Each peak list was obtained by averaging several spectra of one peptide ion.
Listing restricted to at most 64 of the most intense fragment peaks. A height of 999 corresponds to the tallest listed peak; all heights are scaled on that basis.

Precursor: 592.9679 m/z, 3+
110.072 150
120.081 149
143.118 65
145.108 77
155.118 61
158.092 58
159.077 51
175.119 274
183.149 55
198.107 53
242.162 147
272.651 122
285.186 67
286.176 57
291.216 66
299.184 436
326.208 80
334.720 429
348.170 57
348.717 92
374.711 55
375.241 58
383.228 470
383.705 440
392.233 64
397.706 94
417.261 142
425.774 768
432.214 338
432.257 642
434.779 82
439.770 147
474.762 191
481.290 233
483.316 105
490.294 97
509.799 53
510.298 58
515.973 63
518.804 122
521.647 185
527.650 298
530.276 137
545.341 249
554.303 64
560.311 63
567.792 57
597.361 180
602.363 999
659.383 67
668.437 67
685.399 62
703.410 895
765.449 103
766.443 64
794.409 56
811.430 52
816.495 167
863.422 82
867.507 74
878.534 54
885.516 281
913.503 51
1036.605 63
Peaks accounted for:
175.119 → y1+ +R
432.257 → y4+ +GTV
545.341 → y5+ +L
602.363 → y6+ +G
703.410 → y7+ +T
816.495 → y8+ +L
348.170 → b4++
794.409 → b5+ +V
397.706 → b5++
158.092 → y1-NH3+
685.399 → y7-H2O+
885.516 → y9-H3PO4+
483.316 → b3-H3PO4+
242.162 → b3-H3PO4++
597.361 → b4-H3PO4+
299.184 → b4-H3PO4++
348.717 → b5-H3PO4++
863.422 → b6-H3PO4+
432.214 → b6-H3PO4++
567.792 → b9-H3PO4++
560.311 → precursor-H3PO4+++
159.077 → int. TG
145.108 → tag ion
Peptide matches:
1) (itraq4)-RLS(ph)NVS(ph)LTGLGTVR - very high
Elemental formula: C66[13C]3H127N22[15N]O27P2 | Theoretical neutral mass: 1775.8818 Da | Order not fixed by the main ion series: R1-N4, G11-V13

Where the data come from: This sample is of Mus musculus origin. Precursors were fragmented using HCD.